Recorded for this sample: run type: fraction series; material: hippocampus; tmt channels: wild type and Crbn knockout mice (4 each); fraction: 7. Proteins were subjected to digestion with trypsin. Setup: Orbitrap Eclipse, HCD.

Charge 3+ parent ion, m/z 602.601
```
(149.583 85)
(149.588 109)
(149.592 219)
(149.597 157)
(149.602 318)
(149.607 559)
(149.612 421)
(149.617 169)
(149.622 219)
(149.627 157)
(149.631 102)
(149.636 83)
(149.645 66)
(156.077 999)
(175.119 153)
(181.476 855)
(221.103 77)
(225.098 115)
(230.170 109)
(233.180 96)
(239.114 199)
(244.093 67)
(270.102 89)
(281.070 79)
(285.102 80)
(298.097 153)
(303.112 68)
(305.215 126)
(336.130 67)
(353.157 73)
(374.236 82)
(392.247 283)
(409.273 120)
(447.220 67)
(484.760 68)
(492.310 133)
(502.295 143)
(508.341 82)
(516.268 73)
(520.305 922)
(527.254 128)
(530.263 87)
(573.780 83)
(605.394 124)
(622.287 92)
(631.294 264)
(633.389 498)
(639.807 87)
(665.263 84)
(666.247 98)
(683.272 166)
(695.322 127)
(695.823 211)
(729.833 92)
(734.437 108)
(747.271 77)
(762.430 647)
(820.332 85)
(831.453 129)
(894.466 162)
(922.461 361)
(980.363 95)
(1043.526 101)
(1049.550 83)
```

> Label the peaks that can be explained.
156.08 y1 +H; 303.11 y2 +M(+15.99); 747.27 y6; 392.25 b1 +(+304.21)-S; 520.31 b2 +Q; 633.39 b3 +L; 762.43 b4 +E; 922.46 b5 +C(+57.02); 530.26 b6(2+) +H; 573.78 b7(2+) +S; 631.29 b8(2+) +D; 695.32 b9(2+) +Q; 239.11 y2-64; 285.10 y2-18; 353.16 y3-64; 683.27 y6-64; 820.33 y7-64; 980.36 y8-64; 502.30 b2-18; 622.29 b8-18(2+); 492.31 a2; 605.39 a3; 734.44 a4; 894.47 a5; 225.10 internal HS; 244.09 internal DQ; 270.10 internal C(+57.02)H-28; 298.10 internal C(+57.02)H; 305.22 cleaved tag; 695.82 b9(2+) iso1

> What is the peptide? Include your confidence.
(+304.21)-SQLEC(+57.02)HSDQNM(+15.99)H, 99%

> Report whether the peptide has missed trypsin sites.
No missed sites.